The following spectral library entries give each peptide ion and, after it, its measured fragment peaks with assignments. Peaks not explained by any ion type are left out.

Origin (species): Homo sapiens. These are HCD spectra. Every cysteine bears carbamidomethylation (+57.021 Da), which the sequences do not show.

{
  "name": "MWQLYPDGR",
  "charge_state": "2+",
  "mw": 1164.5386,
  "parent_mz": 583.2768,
  "peaks": [[290.132, 100, "a2"], [232.140, 96, "y2"], [720.367, 65, "y6"], [848.426, 62, "y7"], [607.283, 53, "y5"], [444.220, 51, "y4"], [159.092, 36, "Imm-W"], [318.127, 36, "b2"], [831.399, 34, "y7-NH3"], [446.185, 21, "b3"], [427.193, 19, "y4-NH3"], [136.076, 16, "Imm-Y"], [175.119, 16, "y1"], [315.145, 13, "int(WQ)"], [1034.506, 11, "y8"], [830.414, 10, "y7-H2O"], [214.155, 9, "int(QL-CO)"], [213.087, 8, "int(PD)"], [242.150, 7, "int(QL)"], [415.713, 6, "y7-H2O^2+"], [590.261, 6, "y5-NH3"], [405.215, 6, "int(QLY)"]]
}
P(correct): 99%

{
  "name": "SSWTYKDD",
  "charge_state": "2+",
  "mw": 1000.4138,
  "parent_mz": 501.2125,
  "peaks": [[159.092, 100, "Imm-W"], [641.277, 56, "y5"], [377.166, 52, "y3"], [540.230, 38, "y4"], [405.668, 37, "y6-NH3^2+"], [147.076, 36, "a2"], [292.165, 27, "int(YK)"], [175.071, 25, "b2"], [827.355, 21, "y6"], [508.240, 15, "int(TYKD)"], [343.139, 13, "b3-H2O"], [136.076, 12, "Imm-Y"], [623.267, 8, "y5-H2O"], [288.134, 7, "int(WT)"], [246.124, 7, "int(SW-CO)"], [237.123, 6, "int(TY-CO)"], [274.118, 6, "int(SW)"], [407.191, 6, "int(YKD)"], [393.213, 6, "int(TYK)"], [249.071, 5, "y2"], [414.181, 5, "y6^2+"], [134.045, 5, "y1"], [270.123, 5, "int(WT-H2O)"], [810.338, 5, "y6-H2O M+1"], [809.339, 4, "y6-H2O"], [260.139, 4, "int(WT-CO)"], [265.117, 4, "int(TY)"], [444.186, 4, "b4-H2O"], [244.130, 4, "int(KD)"], [256.108, 3, "int(SW-H2O)"], [359.156, 3, "y3-H2O"], [361.149, 3, "b3"], [522.222, 2, "y4-H2O"], [405.180, 2, "y6-H2O^2+"], [360.142, 2, "y3-NH3"]]
}
P(correct): 99%